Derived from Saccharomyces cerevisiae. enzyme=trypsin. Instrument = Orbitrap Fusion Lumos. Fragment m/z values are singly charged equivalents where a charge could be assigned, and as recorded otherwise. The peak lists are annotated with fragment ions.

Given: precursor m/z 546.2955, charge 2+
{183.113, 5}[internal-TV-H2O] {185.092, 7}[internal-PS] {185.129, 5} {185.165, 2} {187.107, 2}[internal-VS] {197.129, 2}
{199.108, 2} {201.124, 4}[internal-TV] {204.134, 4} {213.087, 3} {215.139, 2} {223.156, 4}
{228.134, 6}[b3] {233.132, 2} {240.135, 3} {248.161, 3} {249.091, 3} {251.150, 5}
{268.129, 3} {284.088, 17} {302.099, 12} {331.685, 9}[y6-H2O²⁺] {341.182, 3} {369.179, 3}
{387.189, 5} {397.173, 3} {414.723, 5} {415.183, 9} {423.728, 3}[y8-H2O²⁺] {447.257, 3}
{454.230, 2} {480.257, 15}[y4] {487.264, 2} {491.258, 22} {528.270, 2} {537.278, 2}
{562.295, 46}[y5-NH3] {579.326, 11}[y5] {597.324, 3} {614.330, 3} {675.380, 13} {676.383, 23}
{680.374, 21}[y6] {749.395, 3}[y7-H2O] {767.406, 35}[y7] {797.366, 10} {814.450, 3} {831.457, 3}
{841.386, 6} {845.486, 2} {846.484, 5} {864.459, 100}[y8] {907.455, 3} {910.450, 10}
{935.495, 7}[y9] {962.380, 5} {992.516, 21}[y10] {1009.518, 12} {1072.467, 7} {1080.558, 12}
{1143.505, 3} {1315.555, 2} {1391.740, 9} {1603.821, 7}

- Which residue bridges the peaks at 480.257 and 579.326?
  gap=99.069; residue=valine (V); residue mass=99.068

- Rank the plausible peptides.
  VGAPSTVSFAR
Assignment confidence: 99%